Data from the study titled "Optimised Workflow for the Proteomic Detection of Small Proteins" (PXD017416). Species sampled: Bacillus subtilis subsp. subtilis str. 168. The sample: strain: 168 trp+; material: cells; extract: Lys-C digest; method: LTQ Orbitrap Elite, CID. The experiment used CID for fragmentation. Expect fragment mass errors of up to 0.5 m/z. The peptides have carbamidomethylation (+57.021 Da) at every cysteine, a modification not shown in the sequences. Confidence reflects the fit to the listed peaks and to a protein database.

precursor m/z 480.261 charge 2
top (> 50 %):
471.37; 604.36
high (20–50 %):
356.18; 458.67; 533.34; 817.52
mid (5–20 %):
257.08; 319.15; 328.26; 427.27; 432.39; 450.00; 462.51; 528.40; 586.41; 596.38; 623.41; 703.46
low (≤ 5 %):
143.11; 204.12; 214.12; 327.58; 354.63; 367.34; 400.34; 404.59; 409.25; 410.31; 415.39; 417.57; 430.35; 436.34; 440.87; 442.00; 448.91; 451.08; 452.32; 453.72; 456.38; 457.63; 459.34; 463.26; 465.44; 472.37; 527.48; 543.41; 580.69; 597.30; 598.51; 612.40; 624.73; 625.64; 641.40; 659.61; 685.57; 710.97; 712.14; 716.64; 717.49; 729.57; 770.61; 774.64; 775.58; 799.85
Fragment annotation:
604.36,y6
471.37,precursor-H2O++
356.18,b3
533.34,y5
817.52,y8
257.08,b2
427.27,b4
703.46,y7
328.26,a3
432.39,y4
623.41,b6-H2O
319.15,y3
586.41,y6-H2O
528.40,b5
641.40,b6
143.11,b1
Best match: [Carbamyl]-VNVATIDGK [very likely]
Chemical formula: C40H70N12O15; Bond coverage: 6 of 8; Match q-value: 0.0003; Observed mass: 958.507 Da; Order taken from the database: D7-K9